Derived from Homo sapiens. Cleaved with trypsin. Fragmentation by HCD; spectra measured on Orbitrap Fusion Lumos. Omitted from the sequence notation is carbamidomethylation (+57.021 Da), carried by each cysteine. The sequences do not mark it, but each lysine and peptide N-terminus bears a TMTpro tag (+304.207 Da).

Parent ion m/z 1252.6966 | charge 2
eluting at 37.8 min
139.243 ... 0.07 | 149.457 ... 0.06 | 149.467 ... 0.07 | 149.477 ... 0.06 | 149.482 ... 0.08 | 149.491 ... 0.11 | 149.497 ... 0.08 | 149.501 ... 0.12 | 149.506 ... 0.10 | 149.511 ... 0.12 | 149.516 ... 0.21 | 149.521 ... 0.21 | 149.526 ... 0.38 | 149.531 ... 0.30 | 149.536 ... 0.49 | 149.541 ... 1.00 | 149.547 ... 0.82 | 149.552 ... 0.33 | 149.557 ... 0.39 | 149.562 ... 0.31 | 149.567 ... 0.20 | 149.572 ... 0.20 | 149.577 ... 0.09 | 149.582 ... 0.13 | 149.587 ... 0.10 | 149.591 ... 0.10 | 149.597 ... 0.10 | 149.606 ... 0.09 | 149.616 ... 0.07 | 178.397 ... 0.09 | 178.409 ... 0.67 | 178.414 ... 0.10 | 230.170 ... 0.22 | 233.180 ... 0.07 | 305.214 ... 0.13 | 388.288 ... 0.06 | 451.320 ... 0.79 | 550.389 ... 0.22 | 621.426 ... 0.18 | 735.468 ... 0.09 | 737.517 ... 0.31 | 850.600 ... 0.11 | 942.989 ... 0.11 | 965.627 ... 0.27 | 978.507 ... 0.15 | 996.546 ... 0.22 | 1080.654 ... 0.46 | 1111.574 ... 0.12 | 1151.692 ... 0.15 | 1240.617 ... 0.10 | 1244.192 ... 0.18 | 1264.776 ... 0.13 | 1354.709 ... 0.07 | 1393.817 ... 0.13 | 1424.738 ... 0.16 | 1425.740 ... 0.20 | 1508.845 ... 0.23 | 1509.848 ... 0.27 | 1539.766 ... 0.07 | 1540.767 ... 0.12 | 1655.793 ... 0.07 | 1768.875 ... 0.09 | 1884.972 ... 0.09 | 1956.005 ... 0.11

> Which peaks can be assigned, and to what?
{"305.214": "intact tag", "451.320": "y_1", "550.389": "y_2", "621.426": "y_3", "735.468": "y_4", "737.517": "b_1", "850.600": "b_2", "965.627": "b_3", "996.546": "y_6", "1080.654": "b_4", "1111.574": "y_7", "1151.692": "b_5", "1240.617": "y_8", "1244.192": "p-NH3²⁺", "1264.776": "b_6", "1393.817": "b_7", "1424.738": "y_10", "1425.740": "y_10 M+1", "1508.845": "b_8", "1509.848": "b_8 M+1", "1539.766": "y_11", "1540.767": "y_11 M+1"}

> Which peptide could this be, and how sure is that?
KLDDAIEDCTNAVK
Confidence: 99%

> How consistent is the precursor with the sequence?
Taking 1252.6960 as the calculated m/z, the error equals +0.5 ppm.

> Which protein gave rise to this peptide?
DnaJ homolog subfamily C member 7 (DNAJC7, Q99615), residues 309 to 322.

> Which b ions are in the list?
b1, b2, b3, b4, b5, b6, b7 and b8.

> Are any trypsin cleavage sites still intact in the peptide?
1, after K1.